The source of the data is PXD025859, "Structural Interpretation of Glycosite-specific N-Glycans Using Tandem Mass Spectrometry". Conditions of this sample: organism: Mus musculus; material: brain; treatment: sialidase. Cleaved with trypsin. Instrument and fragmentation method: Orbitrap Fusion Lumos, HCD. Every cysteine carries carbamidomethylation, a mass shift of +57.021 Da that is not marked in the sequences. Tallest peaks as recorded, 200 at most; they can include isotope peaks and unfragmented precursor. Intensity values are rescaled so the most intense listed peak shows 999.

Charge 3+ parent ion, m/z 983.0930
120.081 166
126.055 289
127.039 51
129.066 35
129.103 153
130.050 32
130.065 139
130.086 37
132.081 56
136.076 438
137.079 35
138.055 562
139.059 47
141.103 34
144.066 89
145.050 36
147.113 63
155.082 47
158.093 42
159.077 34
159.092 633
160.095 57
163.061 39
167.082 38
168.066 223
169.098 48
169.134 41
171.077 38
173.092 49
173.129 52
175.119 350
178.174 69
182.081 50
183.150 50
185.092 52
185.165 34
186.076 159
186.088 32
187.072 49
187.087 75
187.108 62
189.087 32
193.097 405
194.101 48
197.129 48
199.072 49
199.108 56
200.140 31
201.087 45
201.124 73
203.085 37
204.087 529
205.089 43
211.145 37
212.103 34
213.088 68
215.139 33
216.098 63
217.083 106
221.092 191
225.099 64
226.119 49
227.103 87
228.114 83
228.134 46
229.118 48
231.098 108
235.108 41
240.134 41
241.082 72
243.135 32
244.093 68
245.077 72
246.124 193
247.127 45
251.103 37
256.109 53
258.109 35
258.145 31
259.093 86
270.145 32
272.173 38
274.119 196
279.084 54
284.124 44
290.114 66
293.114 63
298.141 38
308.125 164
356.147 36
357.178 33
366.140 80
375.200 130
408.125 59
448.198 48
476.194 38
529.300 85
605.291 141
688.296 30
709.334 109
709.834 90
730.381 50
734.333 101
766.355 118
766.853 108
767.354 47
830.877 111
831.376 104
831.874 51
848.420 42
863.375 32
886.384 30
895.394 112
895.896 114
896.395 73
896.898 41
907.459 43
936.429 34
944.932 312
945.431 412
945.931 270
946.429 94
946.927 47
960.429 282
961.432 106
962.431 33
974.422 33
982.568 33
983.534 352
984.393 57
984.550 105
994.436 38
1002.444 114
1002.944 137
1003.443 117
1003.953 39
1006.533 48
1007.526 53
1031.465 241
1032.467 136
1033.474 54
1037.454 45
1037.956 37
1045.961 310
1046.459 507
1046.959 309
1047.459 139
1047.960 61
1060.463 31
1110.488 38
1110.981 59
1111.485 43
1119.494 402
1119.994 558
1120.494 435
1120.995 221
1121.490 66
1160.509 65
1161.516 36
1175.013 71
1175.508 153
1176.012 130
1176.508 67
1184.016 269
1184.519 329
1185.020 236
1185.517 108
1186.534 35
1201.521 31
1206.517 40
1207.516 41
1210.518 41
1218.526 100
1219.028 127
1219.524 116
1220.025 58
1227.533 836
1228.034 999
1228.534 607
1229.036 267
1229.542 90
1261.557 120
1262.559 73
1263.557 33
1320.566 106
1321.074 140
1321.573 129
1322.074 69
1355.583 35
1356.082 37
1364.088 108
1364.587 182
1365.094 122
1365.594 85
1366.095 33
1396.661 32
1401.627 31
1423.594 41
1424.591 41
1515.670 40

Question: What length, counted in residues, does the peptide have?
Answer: Its length is 25 residues.

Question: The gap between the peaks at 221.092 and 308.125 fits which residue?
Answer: Delta = 87.033; match: serine (S) (residue mass 87.032).

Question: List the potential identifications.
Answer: GYSWSQ[Deamidated]FSDVEENRTEAPEETEAER
Probability: 99%

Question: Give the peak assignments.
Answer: 175.119 y1, 375.200 y3, 605.291 y5, 734.333 y6, 863.375 y7, 960.429 y8, 1031.465 y9, 1160.509 y10, 1261.557 y11, 709.334 y12(2+), 766.355 y13(2+), 830.877 y14(2+), 895.394 y15(2+), 944.932 y16(2+), 1002.444 y17(2+), 1045.961 y18(2+), 1119.494 y19(2+), 1184.016 y20(2+), 1227.533 y21(2+), 1320.566 y22(2+), 1364.088 y23(2+), 221.092 b2, 308.125 b3, 158.093 y1-17, 886.384 y15-18(2+), 1037.454 y18-17(2+), 1110.488 y19-18(2+), 1110.981 y19-17(2+), 1175.013 y20-18(2+), 1175.508 y20-17(2+), 1218.526 y21-18(2+), 1355.583 y23-17(2+), 290.114 b3-18, 476.194 b4-18, 193.097 a2, 141.103 int(AP-28), 169.098 int(AP), 173.092 int(EA-28), 189.087 int(SQ[Deamidated]-28), 199.072 int(SQ[Deamidated]-18), 199.108 int(PE-28), 201.087 int(EA), 201.124 int(VE-28), 213.088 int(TE-18), 216.098 int(EN-28), 217.083 int(SQ[Deamidated]), 227.103 int(PE), 229.118 int(VE), 231.098 int(TE), 235.108 int(FS), 241.082 int(EE-18), 244.093 int(EN), 246.124 int(SW-28), 251.103 int(YS), 256.109 int(SW-18), 259.093 int(EE), 274.119 int(SW), 298.141 int(EAP), 356.147 int(PEE), 120.081 imm(F), 136.076 imm(Y), 159.092 imm(W), 137.079 imm(Y) isotope, 160.095 imm(W) isotope, 194.101 a2 isotope, 247.127 int(SW-28) isotope, 709.834 y12(2+) isotope, 766.853 y13(2+) isotope, 767.354 y13(2+) 2nd isotope, 831.376 y14(2+) isotope, 831.874 y14(2+) 2nd isotope, 895.896 y15(2+) isotope, 896.395 y15(2+) 2nd isotope, 896.898 y15(2+) 3rd isotope, 945.431 y16(2+) isotope, 945.931 y16(2+) 2nd isotope, 946.429 y16(2+) 3rd isotope, 961.432 y8 isotope, 962.431 y8 2nd isotope, 1002.944 y17(2+) isotope, 1003.443 y17(2+) 2nd isotope, 1032.467 y9 isotope, 1033.474 y9 2nd isotope, 1037.956 y18-17(2+) isotope, 1046.459 y18(2+) isotope, 1046.959 y18(2+) 2nd isotope, 1047.459 y18(2+) 3rd isotope, 1111.485 y19-17(2+) isotope, 1119.994 y19(2+) isotope, 1120.494 y19(2+) 2nd isotope, 1120.995 y19(2+) 3rd isotope, 1161.516 y10 isotope, 1176.012 y20-17(2+) isotope, 1176.508 y20-17(2+) 2nd isotope, 1184.519 y20(2+) isotope, 1185.020 y20(2+) 2nd isotope, 1185.517 y20(2+) 3rd isotope, 1219.028 y21-18(2+) isotope, 1219.524 y21-18(2+) 2nd isotope, 1220.025 y21-18(2+) 3rd isotope, 1228.034 y21(2+) isotope, 1228.534 y21(2+) 2nd isotope, 1229.036 y21(2+) 3rd isotope, 1262.559 y11 isotope, 1263.557 y11 2nd isotope, 1321.074 y22(2+) isotope, 1321.573 y22(2+) 2nd isotope, 1322.074 y22(2+) 3rd isotope, 1356.082 y23-17(2+) isotope, 1364.587 y23(2+) isotope, 1365.094 y23(2+) 2nd isotope, 1365.594 y23(2+) 3rd isotope

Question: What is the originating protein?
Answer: Bcl-2-like protein 1 (Bcl2l1, Q64373, Mus musculus), residues 21 to 45 (other genes whose proteins hold it: 1).